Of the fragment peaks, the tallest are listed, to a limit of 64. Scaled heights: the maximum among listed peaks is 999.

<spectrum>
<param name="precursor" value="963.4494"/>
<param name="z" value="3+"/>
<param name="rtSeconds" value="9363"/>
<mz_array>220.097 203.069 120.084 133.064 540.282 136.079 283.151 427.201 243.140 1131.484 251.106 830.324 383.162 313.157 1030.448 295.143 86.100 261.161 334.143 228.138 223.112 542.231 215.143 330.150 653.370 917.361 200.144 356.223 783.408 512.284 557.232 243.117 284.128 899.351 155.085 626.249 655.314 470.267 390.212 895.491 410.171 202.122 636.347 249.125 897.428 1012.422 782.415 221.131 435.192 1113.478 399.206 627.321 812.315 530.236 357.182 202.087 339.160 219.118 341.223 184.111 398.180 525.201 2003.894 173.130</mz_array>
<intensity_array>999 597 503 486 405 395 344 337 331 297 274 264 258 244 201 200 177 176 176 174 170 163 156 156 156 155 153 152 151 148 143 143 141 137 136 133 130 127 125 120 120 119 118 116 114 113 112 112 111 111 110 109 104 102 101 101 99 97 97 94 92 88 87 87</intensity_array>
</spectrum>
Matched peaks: 220.097 -> y2+, 203.069 -> y2-NH3+, 120.084 -> Imm-F, 133.064 -> y1+, 540.282 -> int(PSQNL), 136.079 -> Imm-Y, 427.201 -> int(PSQN), 1131.484 -> b12+, 830.324 -> b9+, 383.162 -> y3+, 313.157 -> int(PSQ), 1030.448 -> b11+, 295.143 -> int(PSQ-H2O), 86.100 -> Imm-L/I, 334.143 -> int(FAD), 330.150 -> int(SQN), 653.370 -> int(PSQNLI), 917.361 -> b10+, 356.223 -> int(LIE), 557.232 -> b6+, 284.128 -> b3+, 899.351 -> b10-H2O+, 155.085 -> b2+, 626.249 -> b7-H2O+, 470.267 -> int(NLIE), 390.212 -> int(EIF), 1012.422 -> b11-H2O+, 435.192 -> int(TFAD), 1113.478 -> b12-H2O+, 812.315 -> b9-H2O+, 530.236 -> y4+, 202.087 -> y2-H2O+, 341.223 -> int(NLI), 398.180 -> int(FYS), 2003.894 -> b20+
Leading candidate: GPEGTDSGESLTFADPSQNLIEIFYSN
Conf.: 90%
Could also be: none in contention
Theoretical neutral mass: 2887.3036 Da
Intensity explained: 65%
Bond coverage: 12 of 26
Observed mass: 2887.326 Da
Residues the ladder does not order: G1-P2, G4-D6, S7-E9, F13-L20, I21-I23

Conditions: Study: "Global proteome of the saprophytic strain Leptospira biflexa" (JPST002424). Leptospira biflexa cell proteins separated by SDS-PAGE; lanes cut into sections, in-gel digested, analysed by LC-MS/MS on a Q Exactive. Sample conditions: organism: Leptospira biflexa; strain: serovar Patoc strain Patoc 1 (Paris); fraction: gel section 11. The proteins underwent trypsin digestion. The mass spectrometer was Q Exactive.